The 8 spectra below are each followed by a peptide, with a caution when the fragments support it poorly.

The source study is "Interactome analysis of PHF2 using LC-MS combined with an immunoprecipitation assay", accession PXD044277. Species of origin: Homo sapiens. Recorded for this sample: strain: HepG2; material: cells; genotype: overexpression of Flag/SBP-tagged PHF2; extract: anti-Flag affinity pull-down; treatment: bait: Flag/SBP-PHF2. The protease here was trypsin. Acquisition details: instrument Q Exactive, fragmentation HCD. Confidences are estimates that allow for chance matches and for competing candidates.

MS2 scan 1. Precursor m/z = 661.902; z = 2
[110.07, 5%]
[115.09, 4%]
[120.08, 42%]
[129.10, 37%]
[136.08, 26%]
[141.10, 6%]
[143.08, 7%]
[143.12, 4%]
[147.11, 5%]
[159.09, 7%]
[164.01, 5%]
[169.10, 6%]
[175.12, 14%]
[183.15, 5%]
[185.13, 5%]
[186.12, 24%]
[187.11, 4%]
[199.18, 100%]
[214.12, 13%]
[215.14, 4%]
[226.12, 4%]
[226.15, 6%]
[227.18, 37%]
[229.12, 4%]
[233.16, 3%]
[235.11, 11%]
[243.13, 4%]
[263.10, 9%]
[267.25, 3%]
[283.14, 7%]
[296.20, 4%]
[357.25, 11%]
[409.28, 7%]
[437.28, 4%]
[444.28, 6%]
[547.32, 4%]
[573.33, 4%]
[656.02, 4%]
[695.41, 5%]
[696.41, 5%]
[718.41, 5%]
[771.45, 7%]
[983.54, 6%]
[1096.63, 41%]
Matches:
  IILD[Dehydrated]LISESPIK (strong, 85%)
Matched intensity: 49%
Cleavages seen: 7 of 11
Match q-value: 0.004
Species: Homo sapiens
Measured neutral mass: 1321.789 Da
Interpreted peaks:
129.10 → y1-H2O
147.11 → y1
199.18 → a2
227.18 → b2
357.25 → y3
409.28 → a4
437.28 → b4
444.28 → y4
573.33 → y5
983.54 → y9
1096.63 → y10

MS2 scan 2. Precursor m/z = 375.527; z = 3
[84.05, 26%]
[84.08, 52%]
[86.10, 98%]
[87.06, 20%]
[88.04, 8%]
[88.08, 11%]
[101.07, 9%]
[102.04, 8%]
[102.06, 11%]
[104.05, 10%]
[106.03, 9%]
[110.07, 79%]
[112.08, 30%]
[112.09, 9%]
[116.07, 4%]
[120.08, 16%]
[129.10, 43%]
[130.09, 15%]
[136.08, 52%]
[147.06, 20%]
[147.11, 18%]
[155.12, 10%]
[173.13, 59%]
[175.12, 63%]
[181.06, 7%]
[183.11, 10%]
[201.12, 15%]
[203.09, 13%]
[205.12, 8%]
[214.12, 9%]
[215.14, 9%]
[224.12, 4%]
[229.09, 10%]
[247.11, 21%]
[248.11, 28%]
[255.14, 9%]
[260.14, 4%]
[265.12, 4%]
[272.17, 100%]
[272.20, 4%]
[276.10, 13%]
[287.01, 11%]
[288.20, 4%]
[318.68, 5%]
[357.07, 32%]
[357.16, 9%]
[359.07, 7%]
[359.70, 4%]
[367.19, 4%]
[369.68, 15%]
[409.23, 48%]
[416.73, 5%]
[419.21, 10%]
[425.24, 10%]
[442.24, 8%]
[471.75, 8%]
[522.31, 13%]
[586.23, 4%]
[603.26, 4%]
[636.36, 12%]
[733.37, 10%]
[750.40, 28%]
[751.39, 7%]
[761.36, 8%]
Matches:
  [Carbamyl]-MTVNNLHPR (moderate, 80%)
Measured neutral mass: 1123.559 Da
Interpreted peaks:
86.10 → imm L/I
87.06 → imm N
104.05 → imm M
110.07 → imm H
112.09 → imm R-NH3
147.06 → a1
173.13 → internal TV-CO
175.12 → y1
183.11 → internal TV-H2O
201.12 → internal TV
205.12 → y3++
214.12 → internal VN
229.09 → internal NN
248.11 → a2
255.14 → y2-NH3
272.17 → y2
276.10 → b2
318.68 → y5++
357.16 → b3-H2O
367.19 → y6-NH3++
409.23 → y3
416.73 → y7-NH3++
425.24 → y7++
522.31 → y4
586.23 → b5-NH3
603.26 → b5
636.36 → y5
733.37 → y6-NH3
750.40 → y6

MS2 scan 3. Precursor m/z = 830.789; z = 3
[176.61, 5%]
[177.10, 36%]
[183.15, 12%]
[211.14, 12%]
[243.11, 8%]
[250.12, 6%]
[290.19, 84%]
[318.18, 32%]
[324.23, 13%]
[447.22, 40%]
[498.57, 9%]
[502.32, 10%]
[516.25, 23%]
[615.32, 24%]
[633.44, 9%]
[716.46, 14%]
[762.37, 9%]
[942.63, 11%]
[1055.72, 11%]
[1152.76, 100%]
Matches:
  [Carbamidomethyl]-FLESVEGNQNYPLLLLTLLEK (weak, 40%)
Measured neutral mass: 2489.345 Da
Interpreted peaks:
177.10 → a1
183.15 → internal PL-CO
211.14 → internal PL
243.11 → internal NQ
290.19 → a2
318.18 → b2
324.23 → internal PLL
447.22 → b3
502.32 → y4
516.25 → b4-H2O
615.32 → b5-H2O
716.46 → y6
762.37 → b6
942.63 → y8
1055.72 → y9
1152.76 → y10

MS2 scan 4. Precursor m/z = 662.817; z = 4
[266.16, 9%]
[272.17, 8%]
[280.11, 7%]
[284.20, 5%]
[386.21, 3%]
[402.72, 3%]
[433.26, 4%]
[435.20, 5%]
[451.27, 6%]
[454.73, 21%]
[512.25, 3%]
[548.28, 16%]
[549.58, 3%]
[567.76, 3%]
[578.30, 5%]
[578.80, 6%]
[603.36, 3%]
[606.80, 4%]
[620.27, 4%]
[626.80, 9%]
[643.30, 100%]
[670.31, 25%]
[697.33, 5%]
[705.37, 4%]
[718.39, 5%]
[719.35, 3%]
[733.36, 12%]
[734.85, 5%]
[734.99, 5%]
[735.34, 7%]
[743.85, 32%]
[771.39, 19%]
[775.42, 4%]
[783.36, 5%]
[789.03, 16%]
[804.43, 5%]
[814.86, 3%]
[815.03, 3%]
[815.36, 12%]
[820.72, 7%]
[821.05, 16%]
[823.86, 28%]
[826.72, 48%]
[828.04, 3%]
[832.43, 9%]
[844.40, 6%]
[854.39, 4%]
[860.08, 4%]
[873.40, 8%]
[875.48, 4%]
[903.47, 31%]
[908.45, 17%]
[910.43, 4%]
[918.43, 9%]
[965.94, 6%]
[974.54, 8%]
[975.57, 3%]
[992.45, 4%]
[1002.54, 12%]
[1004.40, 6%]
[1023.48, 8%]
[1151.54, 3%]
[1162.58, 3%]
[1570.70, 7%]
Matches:
  AVLYRN[Deamidated]GQVC[Carbamidomethyl]FSTQDHKPC[Carbamidomethyl]NPR (very strong, 99%)
Matched intensity: 71%
Cleavages seen: 15 of 21
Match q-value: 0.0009
Species: Homo sapiens
Measured neutral mass: 2647.239 Da
Interpreted peaks:
266.16 → internal HK
272.17 → y2
284.20 → b3
433.26 → internal LYR
435.20 → internal YRN[Deamidated]
454.73 → y7++
512.25 → y8++
548.28 → internal LYRN[Deamidated]
549.58 → y13+++
567.76 → y9-NH3++
603.36 → b5
626.80 → y10++
643.30 → y5
670.31 → y11++
718.39 → b6
743.85 → y12++
771.39 → y6
789.03 → y19+++
814.86 → y13-H2O++
823.86 → y13++
826.72 → y20+++
873.40 → y14++
875.48 → a8
903.47 → b8
908.45 → y7
965.94 → y16++
974.54 → a9
1002.54 → b9
1023.48 → y8
1151.54 → y9
1162.58 → b10

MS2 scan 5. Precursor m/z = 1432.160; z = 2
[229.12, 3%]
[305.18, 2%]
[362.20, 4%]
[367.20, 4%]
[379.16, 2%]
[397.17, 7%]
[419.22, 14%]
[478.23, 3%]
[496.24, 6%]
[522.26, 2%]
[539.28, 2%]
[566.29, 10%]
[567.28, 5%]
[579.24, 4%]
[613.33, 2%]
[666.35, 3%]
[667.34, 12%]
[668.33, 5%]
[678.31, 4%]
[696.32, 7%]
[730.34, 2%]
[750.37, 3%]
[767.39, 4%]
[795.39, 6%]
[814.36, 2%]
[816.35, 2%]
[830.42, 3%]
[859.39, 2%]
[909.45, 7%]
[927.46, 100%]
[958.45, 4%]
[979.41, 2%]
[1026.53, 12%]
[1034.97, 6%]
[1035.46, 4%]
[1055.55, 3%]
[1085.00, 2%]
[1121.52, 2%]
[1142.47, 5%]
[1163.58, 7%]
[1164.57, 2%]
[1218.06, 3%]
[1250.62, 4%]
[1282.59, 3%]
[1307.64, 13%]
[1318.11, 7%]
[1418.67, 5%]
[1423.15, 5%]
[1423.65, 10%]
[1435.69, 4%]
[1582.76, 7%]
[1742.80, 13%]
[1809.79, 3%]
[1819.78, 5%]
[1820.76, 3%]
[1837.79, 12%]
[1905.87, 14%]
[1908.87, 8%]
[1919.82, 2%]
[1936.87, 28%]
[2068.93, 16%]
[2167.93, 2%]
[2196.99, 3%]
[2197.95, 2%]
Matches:
  VEAEDVGVYYC[Carbamidomethyl]AN[Ammonia-loss]LQELPYTFGGGTK (very weak, 25%)
  VEAEDVGVYYC[Carbamidomethyl]ANLQ[Ammonia-loss]ELPYTFGGGTK (very weak, 10%)
The site of the modification is ambiguous.
Measured neutral mass: 2862.305 Da
Interpreted peaks (first sequence):
229.12 → b2
305.18 → y3
362.20 → y4
419.22 → y5
566.29 → y6
667.34 → y7
909.45 → y9-H2O
927.46 → y9
1218.06 → y22++
1282.59 → y23++
1318.11 → y24++
1423.15 → prec-H2O++
1423.65 → prec-NH3++
1908.87 → a17
1936.87 → b17
2196.99 → b19

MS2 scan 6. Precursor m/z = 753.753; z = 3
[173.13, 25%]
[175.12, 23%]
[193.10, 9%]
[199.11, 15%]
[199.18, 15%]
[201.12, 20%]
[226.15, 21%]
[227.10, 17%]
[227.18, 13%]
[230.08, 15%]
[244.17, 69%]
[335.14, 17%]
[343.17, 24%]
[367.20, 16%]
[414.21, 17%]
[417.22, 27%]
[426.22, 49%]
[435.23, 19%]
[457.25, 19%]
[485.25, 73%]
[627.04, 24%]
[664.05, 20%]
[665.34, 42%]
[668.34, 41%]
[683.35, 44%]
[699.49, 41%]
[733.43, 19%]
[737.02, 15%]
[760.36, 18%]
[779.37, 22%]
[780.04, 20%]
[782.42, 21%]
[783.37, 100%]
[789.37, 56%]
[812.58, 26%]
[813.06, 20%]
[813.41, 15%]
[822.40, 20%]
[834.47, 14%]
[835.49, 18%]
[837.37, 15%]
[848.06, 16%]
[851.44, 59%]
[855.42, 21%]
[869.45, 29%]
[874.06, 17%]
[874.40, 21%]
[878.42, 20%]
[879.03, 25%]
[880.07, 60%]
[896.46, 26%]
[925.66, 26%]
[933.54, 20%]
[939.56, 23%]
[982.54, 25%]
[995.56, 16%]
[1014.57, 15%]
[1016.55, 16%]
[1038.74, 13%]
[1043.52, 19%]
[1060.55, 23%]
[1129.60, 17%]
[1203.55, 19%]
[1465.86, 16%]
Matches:
  LNDC[Carbamidomethyl]SC[Carbamidomethyl]LASQAILLGILLKR as its M+1 isotope (moderate, 80%)
  LNDC[Carbamidomethyl]SC[Carbamidomethyl]LASQ[Deamidated]AILLGILLKR (very weak, 5%)
Either deamidation, or the instrument picked a heavier isotope.
Species: Homo sapiens
Measured neutral mass: 2258.237 Da (M+1 peak)
Interpreted peaks (first sequence):
175.12 → y1
343.17 → b3
699.49 → y6
812.58 → y7
925.66 → y8
1038.74 → y9

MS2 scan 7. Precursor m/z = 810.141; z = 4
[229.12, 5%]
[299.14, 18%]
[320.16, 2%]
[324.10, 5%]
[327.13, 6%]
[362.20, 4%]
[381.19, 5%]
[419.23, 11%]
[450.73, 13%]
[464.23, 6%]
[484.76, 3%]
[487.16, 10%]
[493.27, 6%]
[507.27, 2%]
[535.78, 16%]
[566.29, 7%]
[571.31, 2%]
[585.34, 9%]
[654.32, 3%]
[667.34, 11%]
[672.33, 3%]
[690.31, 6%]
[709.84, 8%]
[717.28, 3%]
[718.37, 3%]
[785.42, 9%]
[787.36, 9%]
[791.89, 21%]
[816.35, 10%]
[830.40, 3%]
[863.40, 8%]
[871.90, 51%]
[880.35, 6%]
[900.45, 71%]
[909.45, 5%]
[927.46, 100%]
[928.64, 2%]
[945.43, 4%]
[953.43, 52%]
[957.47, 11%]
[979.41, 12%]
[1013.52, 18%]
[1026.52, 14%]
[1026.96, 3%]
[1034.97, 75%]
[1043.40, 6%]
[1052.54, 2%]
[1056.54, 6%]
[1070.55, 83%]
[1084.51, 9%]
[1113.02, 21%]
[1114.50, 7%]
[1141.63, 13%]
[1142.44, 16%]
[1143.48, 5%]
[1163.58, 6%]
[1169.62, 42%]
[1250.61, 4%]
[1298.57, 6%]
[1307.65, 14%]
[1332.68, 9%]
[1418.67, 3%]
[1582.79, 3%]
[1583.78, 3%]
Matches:
  ISRVEAEDVGVYYC[Carbamidomethyl]AN[Deamidated]LQELPYTFGGGTK (moderate, 65%)
  ISRVEAEDVGVYYC[Carbamidomethyl]ANLQ[Deamidated]ELPYTFGGGTK (very weak, 20%)
Measured neutral mass: 3236.535 Da
Interpreted peaks (first sequence):
320.16 → internal GVY
362.20 → y4
419.23 → y5
450.73 → b8++
464.23 → y9++
487.16 → internal YYC[Carbamidomethyl]
566.29 → y6
585.34 → b5
667.34 → y7
785.42 → b7
830.40 → y8
900.45 → b8
909.45 → y9-H2O
927.46 → y9
1056.54 → b10

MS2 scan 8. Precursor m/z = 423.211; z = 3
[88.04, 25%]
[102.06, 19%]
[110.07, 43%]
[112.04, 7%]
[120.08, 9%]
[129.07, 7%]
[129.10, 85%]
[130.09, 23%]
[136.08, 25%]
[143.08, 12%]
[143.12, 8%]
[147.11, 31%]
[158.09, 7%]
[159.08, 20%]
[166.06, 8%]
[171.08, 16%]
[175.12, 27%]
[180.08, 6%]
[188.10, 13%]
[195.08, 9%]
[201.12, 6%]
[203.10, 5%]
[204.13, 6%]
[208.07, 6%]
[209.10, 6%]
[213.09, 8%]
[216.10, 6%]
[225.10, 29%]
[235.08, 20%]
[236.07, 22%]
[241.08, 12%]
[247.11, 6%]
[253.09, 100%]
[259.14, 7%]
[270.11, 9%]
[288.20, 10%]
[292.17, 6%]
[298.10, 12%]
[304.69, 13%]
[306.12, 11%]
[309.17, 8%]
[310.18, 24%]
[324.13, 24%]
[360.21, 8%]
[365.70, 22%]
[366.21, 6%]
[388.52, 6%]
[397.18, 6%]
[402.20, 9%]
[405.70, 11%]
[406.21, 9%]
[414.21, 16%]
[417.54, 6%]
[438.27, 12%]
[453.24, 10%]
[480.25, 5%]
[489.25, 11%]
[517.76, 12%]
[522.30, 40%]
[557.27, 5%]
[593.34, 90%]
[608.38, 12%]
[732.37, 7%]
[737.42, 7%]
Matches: unidentified
Measured neutral mass: 1266.611 Da